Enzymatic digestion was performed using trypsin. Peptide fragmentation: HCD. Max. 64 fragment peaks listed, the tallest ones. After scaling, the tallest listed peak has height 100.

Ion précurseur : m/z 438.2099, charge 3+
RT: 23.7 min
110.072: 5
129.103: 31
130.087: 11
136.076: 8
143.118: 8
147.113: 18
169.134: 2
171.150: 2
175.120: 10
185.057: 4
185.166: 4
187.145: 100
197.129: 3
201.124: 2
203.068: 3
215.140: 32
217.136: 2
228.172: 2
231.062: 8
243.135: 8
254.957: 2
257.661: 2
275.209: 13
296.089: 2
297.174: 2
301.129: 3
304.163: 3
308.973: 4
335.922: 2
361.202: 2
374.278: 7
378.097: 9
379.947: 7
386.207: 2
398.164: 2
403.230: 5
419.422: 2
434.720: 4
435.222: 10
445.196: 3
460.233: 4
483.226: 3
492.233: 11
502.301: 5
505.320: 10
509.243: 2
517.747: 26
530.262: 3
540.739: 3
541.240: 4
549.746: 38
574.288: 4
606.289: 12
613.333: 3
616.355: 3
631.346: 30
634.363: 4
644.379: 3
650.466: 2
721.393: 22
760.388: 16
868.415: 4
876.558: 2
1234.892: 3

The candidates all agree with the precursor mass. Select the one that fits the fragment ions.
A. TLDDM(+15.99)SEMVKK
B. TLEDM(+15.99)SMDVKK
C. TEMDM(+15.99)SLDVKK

Option: A; peptide: TLDDM(+15.99)SEMVKK. b and y ions matched in the spectrum: 13 for A, 6 for B and 4 for C.

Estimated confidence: confident, 99%
Interpreted peaks: 147.11 y1, 275.21 y2, 374.28 y3, 505.32 y4, 634.36 y5, 721.39 y6, 361.20 y6^2+, 434.72 y7^2+, 492.23 y8^2+, 549.75 y9^2+, 606.29 y10^2+, 215.14 b2, 445.20 b4, 129.10 y1-H2O, 130.09 y1-NH3, 616.36 y5-H2O, 460.23 y8-CH4SO^2+, 483.23 y8-H2O^2+, 517.75 y9-CH4SO^2+, 540.74 y9-H2O^2+, 574.29 y10-CH4SO^2+, 197.13 b2-H2O, 187.15 a2, 203.07 int DD-CO, 228.17 int VK, 231.06 int DD, 378.10 int DDM(+15.99), 541.24 y9-H2O^2+ iso1